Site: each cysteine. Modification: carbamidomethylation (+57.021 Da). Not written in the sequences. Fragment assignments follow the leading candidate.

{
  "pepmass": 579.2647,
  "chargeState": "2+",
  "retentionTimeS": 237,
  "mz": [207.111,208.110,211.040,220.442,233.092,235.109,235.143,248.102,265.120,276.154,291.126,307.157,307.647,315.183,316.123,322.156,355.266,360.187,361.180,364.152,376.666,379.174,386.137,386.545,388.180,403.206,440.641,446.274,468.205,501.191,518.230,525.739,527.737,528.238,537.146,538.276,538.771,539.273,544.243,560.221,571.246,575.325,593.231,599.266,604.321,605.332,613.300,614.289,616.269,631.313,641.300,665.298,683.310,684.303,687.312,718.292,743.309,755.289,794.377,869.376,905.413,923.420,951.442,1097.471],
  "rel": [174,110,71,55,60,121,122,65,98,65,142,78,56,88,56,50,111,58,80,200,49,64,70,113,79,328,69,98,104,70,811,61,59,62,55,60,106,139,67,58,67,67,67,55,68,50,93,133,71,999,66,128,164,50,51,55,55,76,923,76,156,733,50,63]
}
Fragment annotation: y3 403.206, y4 518.230, y5 631.313, y6 794.377, y7 923.420, b2 235.109, b3 364.152, b7 869.376, y5-H2O 613.300, y5-NH3 614.289, y5-H2O++ 307.157, y5-NH3++ 307.647, y7-H2O 905.413, a2 207.111
Candidates:
1) AYEYIDNNR	99%
Chemical formula: C50H72N14O18
Calculated mass: 1156.5149 Da
Bonds covered: 6 of 8
From protein: Alcohol dehydrogenase GroES domain protein (Cthe_0388, A3DCE7)
Protein positions: 321-329

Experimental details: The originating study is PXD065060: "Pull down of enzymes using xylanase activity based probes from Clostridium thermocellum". The sample was taken from Acetivibrio thermocellus DSM 2360. Sample details: strain: DSM 2360; material: secretome; medium: MTC medium with cellobiose. Digestion enzyme: trypsin. Measurements were performed with timsTOF HT as the instrument.